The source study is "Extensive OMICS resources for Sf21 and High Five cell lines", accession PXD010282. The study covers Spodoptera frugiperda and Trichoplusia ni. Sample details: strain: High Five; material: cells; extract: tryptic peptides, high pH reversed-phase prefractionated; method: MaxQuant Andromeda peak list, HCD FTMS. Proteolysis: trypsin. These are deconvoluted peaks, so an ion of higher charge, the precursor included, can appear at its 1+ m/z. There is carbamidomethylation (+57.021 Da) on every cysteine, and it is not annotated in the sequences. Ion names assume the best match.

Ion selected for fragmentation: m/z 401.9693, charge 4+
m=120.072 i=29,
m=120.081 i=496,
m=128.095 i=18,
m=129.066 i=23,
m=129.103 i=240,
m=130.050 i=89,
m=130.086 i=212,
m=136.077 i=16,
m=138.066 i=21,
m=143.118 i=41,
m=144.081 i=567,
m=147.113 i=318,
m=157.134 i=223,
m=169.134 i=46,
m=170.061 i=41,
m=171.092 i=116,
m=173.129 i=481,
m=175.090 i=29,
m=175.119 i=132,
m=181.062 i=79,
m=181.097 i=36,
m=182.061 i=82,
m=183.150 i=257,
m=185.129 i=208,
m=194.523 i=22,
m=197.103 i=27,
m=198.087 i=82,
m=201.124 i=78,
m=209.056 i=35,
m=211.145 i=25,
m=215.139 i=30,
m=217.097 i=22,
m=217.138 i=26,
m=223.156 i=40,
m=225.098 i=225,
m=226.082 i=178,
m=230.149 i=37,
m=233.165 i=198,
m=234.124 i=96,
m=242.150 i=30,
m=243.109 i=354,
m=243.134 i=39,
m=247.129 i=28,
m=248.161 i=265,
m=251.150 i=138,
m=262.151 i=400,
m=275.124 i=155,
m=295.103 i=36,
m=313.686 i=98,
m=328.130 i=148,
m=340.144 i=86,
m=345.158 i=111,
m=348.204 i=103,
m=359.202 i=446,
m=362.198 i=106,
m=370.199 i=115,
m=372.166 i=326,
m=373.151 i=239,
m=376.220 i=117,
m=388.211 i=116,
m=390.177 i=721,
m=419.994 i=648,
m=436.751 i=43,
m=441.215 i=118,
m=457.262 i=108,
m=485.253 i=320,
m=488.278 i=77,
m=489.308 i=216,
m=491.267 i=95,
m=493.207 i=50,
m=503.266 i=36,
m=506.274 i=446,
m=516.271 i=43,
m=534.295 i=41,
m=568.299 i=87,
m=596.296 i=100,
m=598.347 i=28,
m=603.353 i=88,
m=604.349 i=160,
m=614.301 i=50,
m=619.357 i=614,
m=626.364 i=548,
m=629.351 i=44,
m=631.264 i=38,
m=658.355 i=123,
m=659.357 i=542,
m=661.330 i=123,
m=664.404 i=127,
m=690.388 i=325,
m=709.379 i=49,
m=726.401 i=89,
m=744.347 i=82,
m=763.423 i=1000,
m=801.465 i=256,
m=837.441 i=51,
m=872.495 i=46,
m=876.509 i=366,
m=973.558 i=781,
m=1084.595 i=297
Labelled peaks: 120.08 is imm F, 129.10 is y1-H2O, 130.09 is y1-NH3, 147.11 is y1, 183.15 is int. PL-CO, 211.15 is int. PL, 215.14 is int. LE-CO, 223.16 is int. LH-CO, 225.10 is b2-H2O, 226.08 is b2-NH3, 230.15 is y2-H2O, 242.15 is int. LQ, 243.11 is b2, 243.13 is int. LE, 247.13 is int. HH-CO, 248.16 is y2, 251.15 is int. LH, 275.12 is int. HH, 313.69 is y5++, 348.20 is int. PLH, 372.17 is b3-H2O, 373.15 is b3-NH3, 376.22 is y3, 388.21 is int. LHH, 390.18 is b3, 485.25 is b4-H2O, 489.31 is y4, 503.27 is b4, 516.27 is int. HHLQ, 598.35 is int. PLHHL, 614.30 is b5-H2O, 626.36 is y5, 726.40 is int. PLHHLQ, 763.42 is y6, 876.51 is y7, 973.56 is y8, 1084.60 is y9-H2O
Putative IDs: {"QNFLEPLHHLQTK": "99%"}
Mods: none
Theoretical neutral mass: 1603.8471 Da
Cleavages seen: 11 of 12
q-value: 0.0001
Neutral mass: 1603.848 Da